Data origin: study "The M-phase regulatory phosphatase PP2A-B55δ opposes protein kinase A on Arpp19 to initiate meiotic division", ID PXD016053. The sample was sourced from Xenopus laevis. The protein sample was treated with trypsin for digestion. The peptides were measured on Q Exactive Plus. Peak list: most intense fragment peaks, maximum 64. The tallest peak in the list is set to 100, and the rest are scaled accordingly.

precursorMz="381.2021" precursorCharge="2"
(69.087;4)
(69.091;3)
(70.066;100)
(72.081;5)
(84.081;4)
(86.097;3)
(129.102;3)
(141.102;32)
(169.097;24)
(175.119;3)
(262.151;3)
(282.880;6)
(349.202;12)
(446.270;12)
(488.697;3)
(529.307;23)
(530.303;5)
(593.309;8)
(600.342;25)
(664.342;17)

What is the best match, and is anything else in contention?
PAM[Oxidation]ALSR, probability 99%

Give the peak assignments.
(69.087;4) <?>
(69.091;3) <?>
(70.066;100) <imm(P)>
(72.081;5) <?>
(84.081;4) <?>
(86.097;3) <imm(L/I)>
(129.102;3) <?>
(141.102;32) <a2>
(169.097;24) <b2>
(175.119;3) <y1>
(262.151;3) <y2>
(282.880;6) <?>
(349.202;12) <p-64^2>
(446.270;12) <y4>
(488.697;3) <?>
(529.307;23) <y5-64>
(530.303;5) <?>
(593.309;8) <y5>
(600.342;25) <y6-64>
(664.342;17) <y6>